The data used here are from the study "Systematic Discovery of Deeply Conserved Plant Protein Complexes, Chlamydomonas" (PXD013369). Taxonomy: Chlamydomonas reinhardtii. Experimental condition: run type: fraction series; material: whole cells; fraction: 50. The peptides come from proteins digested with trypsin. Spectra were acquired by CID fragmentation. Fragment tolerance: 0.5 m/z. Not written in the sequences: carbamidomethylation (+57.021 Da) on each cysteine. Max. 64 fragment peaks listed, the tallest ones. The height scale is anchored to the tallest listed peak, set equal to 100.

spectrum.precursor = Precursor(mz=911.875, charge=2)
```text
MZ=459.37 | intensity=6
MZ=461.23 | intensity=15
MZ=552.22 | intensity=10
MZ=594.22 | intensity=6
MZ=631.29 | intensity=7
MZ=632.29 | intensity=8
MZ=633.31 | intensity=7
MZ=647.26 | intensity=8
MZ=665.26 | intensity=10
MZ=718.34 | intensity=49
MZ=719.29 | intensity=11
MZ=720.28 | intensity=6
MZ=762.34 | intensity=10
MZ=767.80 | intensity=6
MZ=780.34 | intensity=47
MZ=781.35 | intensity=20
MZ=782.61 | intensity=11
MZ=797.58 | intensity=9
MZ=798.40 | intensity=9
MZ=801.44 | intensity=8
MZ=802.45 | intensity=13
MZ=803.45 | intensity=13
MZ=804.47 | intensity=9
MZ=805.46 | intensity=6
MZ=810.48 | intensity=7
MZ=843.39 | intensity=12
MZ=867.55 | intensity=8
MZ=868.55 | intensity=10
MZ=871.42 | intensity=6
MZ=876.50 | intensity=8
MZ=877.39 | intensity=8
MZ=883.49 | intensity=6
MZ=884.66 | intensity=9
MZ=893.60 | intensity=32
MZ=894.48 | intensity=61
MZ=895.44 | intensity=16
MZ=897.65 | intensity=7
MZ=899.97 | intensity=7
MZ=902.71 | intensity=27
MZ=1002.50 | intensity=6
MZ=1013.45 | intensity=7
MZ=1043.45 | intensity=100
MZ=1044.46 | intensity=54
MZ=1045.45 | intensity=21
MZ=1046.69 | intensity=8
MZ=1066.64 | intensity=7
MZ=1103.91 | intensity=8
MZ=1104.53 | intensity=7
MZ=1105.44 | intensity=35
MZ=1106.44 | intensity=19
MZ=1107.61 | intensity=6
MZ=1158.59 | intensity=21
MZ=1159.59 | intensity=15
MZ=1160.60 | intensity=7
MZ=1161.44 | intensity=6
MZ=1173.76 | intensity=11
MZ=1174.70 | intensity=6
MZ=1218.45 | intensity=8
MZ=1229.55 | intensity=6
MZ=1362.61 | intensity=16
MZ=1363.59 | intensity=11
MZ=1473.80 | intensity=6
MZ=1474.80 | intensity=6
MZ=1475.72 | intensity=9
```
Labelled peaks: {"y4+": 461.23, "y6+ +PC": 718.34, "y9+ +PPM": 1043.45, "y10+ +D": 1158.59, "y11+ +A": 1229.55, "b5+": 594.22, "b6+ +A": 665.26, "b7+ +D": 780.34, "b8+ +P": 877.39, "b10+ +PM": 1105.44, "b12+ +PC": 1362.61, "b6-H2O+": 647.26, "b7-H2O+": 762.34, "prec-H2O++": 902.71, "y6+ M+1": 719.29, "b7+ M+1": 781.35, "y9+ M+1": 1044.46, "b10+ M+1": 1106.44, "y10+ M+1": 1159.59, "b12+ M+1": 1363.59}
Sequence: DIYDSADPPMPCPGCK
Reliability: probable
Calculated mass: 1821.7372 Da
Explained intensity: 52%
Backbone bonds with an ion: 6 of 15
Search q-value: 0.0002
Order not shown by the fragments: D1-S5, P9-M10, P11-C12, P13-K16